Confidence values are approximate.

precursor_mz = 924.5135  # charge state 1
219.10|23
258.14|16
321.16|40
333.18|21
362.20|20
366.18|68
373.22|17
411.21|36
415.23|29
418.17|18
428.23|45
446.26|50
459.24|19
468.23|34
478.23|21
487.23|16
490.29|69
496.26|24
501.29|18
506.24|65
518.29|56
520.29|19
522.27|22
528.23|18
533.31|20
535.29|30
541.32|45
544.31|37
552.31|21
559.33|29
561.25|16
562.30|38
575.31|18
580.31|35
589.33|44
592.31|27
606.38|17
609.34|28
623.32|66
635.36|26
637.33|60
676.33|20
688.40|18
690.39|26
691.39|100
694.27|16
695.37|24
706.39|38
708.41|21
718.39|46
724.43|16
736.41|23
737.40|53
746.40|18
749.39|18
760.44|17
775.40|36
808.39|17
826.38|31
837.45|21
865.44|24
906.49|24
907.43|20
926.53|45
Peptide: FAFLTGVGL 99%
Modified residues: none
Formula: C46H69N9O11
Monoisotopic mass: 923.5117 Da
Error: -5.9 ppm
Explained intensity: 34%
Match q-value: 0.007
From protein: Bax inhibitor 1 (TMBIM6, P55061)
Residues: 91-99
Measured neutral mass: 923.506 Da
Residues whose order the peaks leave open: F1-A2, G8-L9
Assigned peaks:
219.10|23 b2
258.14|16 internal TGV
321.16|40 n/a
333.18|21 n/a
362.20|20 internal FLT
366.18|68 b3
373.22|17 n/a
411.21|36 n/a
415.23|29 n/a
418.17|18 n/a
428.23|45 y5-H2O
446.26|50 y5
459.24|19 n/a
468.23|34 n/a
478.23|21 n/a
487.23|16 n/a
490.29|69 n/a
496.26|24 n/a
501.29|18 n/a
506.24|65 n/a
518.29|56 n/a
520.29|19 n/a
522.27|22 n/a
528.23|18 n/a
533.31|20 n/a
535.29|30 n/a
541.32|45 y6-H2O
544.31|37 n/a
552.31|21 a5
559.33|29 y6
561.25|16 n/a
562.30|38 b5-H2O
575.31|18 n/a
580.31|35 b5
589.33|44 n/a
592.31|27 n/a
606.38|17 n/a
609.34|28 a6
623.32|66 n/a
635.36|26 n/a
637.33|60 b6
676.33|20 n/a
688.40|18 y7-H2O
690.39|26 n/a
691.39|100 n/a
694.27|16 n/a
695.37|24 n/a
706.39|38 y7
708.41|21 a7
718.39|46 b7-H2O
724.43|16 n/a
736.41|23 b7
737.40|53 n/a
746.40|18 n/a
749.39|18 n/a
760.44|17 n/a
775.40|36 b8-H2O
808.39|17 n/a
826.38|31 n/a
837.45|21 n/a
865.44|24 n/a
906.49|24 parent-H2O
907.43|20 n/a
926.53|45 n/a

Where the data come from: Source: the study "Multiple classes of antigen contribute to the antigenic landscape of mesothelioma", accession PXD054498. Sample from Homo sapiens. The study maps the HLA class I immunopeptidome of mesothelioma to find candidate vaccine antigens such as cancer-testis antigens, endogenous retrovirus peptides and modified peptides. This deposit holds four pleural effusion cell samples, one per patient with epithelioid mesothelioma, each analysed once; there is no control group. Sample conditions: material: pleural effusion cells; clinical group: epithelioid malignant pleural mesothelioma; extract: HLA class I peptides (W6/32 immunoprecipitation). The workflow contained no protease digestion step. Instrument: Bruker Daltonics timsTOF series.